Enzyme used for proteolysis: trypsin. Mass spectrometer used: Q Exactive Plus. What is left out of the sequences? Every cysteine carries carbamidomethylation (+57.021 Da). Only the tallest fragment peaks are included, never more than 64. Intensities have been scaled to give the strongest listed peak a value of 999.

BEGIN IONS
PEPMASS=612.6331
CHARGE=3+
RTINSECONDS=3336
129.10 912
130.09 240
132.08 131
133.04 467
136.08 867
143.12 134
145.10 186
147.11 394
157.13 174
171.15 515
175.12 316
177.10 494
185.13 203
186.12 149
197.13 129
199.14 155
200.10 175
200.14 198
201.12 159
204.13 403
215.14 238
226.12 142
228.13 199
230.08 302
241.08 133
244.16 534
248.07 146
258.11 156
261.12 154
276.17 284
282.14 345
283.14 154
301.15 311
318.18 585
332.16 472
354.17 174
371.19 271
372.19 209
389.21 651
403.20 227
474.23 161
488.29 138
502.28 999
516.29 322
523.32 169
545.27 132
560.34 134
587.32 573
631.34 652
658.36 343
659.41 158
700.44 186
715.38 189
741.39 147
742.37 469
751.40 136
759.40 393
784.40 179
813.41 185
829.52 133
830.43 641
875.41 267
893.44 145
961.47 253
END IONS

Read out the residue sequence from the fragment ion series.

Precursor record: m/z 612.6331 | charge 3+ | neutral mass 1834.877 Da.

y series, read from the C-terminus, starting from water plus a proton (19.018):
y1 147.11: +128.09 = K
y2 204.13: +57.02 = G
y3 318.18: +114.05 = N
y4 389.21: +71.03 = A
y6 631.34: +242.13 = a gap (could be E + L/I, or K + N, in either order)
y7 759.40: +128.06 = Q
y8 830.43: +71.03 = A
y9 961.47: +131.04 = M
MH+ minus the last y ion: 874.41 = a stretch that the mass alone does not identify

b series, N-terminal residue first, counted from a proton (1.007):
b2 185.13: +184.12 = a gap (could be A + L/I, in either order)
b3 332.16: +147.03 = M(+15.99)
b5 516.29: +184.13 = a gap (could be A + L/I, in either order)
b6 587.32: +71.03 = A
b7 658.36: +71.04 = A
b8 715.38: +57.02 = G
b9 875.41: +160.03 = C(+57.02)

Putting the steps together: [gap 184.12]M[Oxidation][gap 184.13]AAGCMAQ[gap 242.13]ANGK. This is not a full sequence.

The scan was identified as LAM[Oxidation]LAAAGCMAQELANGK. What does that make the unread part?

Gap 184.12 -> LA (184.121)
Gap 184.13 -> LA (184.121)
Gap 242.13 -> EL (242.127)
Its calculated mass is 1834.874 Da, and the precursor gives 1834.877.

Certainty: secure
Ions assigned:
129.10	y1-H2O
130.09	y1-NH3
133.04	imm. C(cam)
147.11	y1
157.13	a2
185.13	b2
186.12	y2-H2O
200.10	internal-AQ
204.13	y2
258.11	internal-QE
261.12	internal-M[Oxidation]L
301.15	y3-NH3
318.18	y3
332.16	b3
371.19	y7-H2O²⁺
372.19	y4-NH3
389.21	y4
403.20	internal-AM[Oxidation]LA
488.29	a5
516.29	b5
523.32	b6-CH4SO
587.32	b6
631.34	y6
658.36	b7
715.38	b8
741.39	y7-H2O
742.37	y7-NH3
759.40	y7
813.41	y8-NH3
830.43	y8
875.41	b9
961.47	y9